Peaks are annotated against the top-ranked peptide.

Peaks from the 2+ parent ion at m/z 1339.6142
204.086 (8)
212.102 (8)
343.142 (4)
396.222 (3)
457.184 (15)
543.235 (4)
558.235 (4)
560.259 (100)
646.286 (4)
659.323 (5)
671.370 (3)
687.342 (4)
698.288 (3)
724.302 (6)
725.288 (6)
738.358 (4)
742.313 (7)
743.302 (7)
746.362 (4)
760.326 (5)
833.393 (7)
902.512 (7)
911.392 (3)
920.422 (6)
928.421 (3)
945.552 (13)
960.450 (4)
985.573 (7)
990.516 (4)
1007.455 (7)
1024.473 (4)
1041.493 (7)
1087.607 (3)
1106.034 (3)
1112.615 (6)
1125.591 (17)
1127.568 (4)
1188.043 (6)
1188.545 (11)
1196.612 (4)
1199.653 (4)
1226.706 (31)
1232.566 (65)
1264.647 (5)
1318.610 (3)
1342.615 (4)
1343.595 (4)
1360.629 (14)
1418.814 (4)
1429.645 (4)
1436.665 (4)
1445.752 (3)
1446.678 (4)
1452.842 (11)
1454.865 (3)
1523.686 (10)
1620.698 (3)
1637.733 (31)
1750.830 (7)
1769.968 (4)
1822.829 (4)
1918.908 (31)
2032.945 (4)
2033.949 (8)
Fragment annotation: {"560.259": "y4", "659.323": "y5", "746.362": "y6", "833.393": "y7", "920.422": "y8", "1007.455": "y9", "1232.566": "y11", "1360.629": "y12", "1523.686": "y13", "1637.733": "y14", "1750.830": "y15", "1918.908": "y17", "2032.945": "y18", "1188.043": "y21++", "646.286": "b6", "760.326": "b7", "928.421": "b9", "1041.493": "b10", "1318.610": "b12", "1446.678": "b13", "543.235": "y4-NH3", "1342.615": "y12-H2O", "1343.595": "y12-NH3", "1620.698": "y14-NH3", "742.313": "b7-H2O", "743.302": "b7-NH3", "911.392": "b9-NH3", "1024.473": "b10-NH3", "1429.645": "b13-NH3", "212.102": "int PN", "343.142": "int PNM", "396.222": "int NPAI", "457.184": "int PNMN", "687.342": "int PAINYQ", "1188.545": "y21++ M+1", "2033.949": "y18 M+1"}
Sequence: TTTPNMNPAINYQPQSSSSVPC(cam)QR [confident]
Chemical formula: C110H176N34O40S2
Share of listed intensity explained: 70%
Protein: Transcriptional repressor p66-beta (GATAD2B, Q8WXI9)
Position in protein: 287-310
Species: Homo sapiens
Stretches of unproven order: P4-M6, P8-A9, P14-Q15, P21-R24

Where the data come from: Taxonomy: Homo sapiens. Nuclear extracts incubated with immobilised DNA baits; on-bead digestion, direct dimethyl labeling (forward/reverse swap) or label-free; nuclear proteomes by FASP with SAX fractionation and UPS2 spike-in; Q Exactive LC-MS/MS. The peptides result from digestion with trypsin. Fragment ions were generated by HCD.